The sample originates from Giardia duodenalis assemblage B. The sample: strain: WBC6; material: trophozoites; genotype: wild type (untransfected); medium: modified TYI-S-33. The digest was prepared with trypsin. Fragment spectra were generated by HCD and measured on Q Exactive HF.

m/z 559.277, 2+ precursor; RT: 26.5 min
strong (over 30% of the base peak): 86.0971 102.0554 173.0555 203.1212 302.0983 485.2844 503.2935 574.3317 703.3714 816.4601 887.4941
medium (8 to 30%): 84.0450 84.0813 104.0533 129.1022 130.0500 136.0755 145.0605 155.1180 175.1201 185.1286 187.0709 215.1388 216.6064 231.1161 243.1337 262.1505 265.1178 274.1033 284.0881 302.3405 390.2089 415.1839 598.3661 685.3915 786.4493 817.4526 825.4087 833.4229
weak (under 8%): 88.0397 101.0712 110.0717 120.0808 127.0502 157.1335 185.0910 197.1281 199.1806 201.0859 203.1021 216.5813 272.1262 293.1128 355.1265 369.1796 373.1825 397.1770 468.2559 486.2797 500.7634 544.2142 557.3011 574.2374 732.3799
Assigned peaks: 175.12 = y1 +R; 262.15 = y2 +S; 390.21 = y3 +Q; 503.29 = y4 +L; 574.33 = y5 +A; 703.37 = y6 +E; 816.46 = y7 +L; 173.06 = b2 +DG; 302.10 = b3 +E; 415.18 = b4 +L; 373.18 = y3-NH3; 485.28 = y4-H2O; 557.30 = y5-NH3; 284.09 = b3-H2O; 397.18 = b4-H2O; 88.04 = a1; 145.06 = a2; 274.10 = a3; 157.13 = int AL-CO; 185.13 = int AL; 187.07 = int GE; 201.09 = int EA; 215.14 = int EL-CO; 243.13 = int EL; 84.05 = imm(E-H2O); 86.10 = imm(L/I); 101.07 = imm(Q); 102.06 = imm(E)
Rank 1: DGELEALQSR (almost certain)
Elemental formula: C45H76N14O19 | Calculated mass: 1116.5411 Da | Bond coverage: 8 of 9